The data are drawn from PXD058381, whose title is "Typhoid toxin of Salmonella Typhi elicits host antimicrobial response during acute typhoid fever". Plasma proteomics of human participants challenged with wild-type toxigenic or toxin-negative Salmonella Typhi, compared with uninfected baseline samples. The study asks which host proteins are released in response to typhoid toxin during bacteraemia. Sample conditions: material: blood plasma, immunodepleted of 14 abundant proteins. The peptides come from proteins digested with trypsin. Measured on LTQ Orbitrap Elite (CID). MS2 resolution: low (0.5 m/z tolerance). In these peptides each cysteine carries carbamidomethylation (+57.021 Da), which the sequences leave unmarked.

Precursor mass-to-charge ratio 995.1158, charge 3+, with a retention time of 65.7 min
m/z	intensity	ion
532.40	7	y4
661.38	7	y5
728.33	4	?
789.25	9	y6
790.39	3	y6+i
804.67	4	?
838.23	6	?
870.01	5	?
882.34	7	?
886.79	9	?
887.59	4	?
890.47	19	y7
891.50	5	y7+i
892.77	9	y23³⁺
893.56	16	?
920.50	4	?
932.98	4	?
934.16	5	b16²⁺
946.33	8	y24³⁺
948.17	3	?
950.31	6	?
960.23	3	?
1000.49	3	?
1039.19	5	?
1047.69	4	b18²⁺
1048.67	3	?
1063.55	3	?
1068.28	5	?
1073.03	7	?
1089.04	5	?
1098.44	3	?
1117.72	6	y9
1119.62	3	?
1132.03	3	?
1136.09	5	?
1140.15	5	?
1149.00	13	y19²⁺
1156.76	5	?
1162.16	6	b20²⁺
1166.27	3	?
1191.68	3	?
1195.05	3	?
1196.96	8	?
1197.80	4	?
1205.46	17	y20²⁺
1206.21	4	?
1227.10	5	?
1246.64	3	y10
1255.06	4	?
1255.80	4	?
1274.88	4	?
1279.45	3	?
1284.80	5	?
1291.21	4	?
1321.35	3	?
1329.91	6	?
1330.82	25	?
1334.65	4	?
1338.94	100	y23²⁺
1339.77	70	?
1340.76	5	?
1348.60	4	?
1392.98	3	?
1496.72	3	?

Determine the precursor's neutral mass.
The value is 2982.326 Da, the product of (m/z − 1.00728) and 3.

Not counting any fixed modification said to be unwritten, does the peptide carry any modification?
No reportable modification.

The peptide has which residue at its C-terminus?
Arginine, R.

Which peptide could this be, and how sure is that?
FCPAVLCHPNSPLDEENLTQENQDR 99%